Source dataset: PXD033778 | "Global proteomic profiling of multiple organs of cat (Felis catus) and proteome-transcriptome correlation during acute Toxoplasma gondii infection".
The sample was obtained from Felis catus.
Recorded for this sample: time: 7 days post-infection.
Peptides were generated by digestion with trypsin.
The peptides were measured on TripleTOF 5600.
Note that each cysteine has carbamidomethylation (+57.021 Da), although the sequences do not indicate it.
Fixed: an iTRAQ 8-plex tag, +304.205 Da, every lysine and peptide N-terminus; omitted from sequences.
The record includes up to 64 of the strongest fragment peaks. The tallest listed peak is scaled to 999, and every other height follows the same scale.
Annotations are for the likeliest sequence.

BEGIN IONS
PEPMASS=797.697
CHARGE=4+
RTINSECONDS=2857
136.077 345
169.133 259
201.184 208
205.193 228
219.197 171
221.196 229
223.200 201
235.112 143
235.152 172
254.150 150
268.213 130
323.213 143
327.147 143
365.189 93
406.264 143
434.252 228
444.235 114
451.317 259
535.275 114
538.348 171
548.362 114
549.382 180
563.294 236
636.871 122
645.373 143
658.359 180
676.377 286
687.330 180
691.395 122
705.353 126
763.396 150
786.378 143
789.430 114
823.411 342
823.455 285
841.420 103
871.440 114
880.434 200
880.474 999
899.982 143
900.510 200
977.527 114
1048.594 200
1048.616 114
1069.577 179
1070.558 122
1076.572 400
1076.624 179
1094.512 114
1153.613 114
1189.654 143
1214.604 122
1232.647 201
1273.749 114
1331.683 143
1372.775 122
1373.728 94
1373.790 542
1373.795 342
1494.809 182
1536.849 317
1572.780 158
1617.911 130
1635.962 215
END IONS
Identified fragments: 451.32: y1 +K, 1373.79: y6, 1536.85: y7 +Y, 899.98: y9 2+ +YV, 434.25: b1 +E, 563.29: b2 +E, 676.38: b3 +I, 823.46: b4 +F, 880.47: b5 +G, 977.53: b6 +P, 1076.57: b7 +V, 1189.65: b8 +L, 1617.91: y8-H2O, 658.36: b3-H2O, 406.26: a1, 1048.59: a7, 254.15: int. GPV, 136.08: immonium Y
Peptide: EEIFGPVLTVYVYPDDKYK (confidence 0.99)
Mods: only the fixed ones; Cleavages seen: 12 of 18; Precursor neutral mass: 3186.759 Da; Residues the ladder does not order: T9-V10, Y11-V12, P14-Y18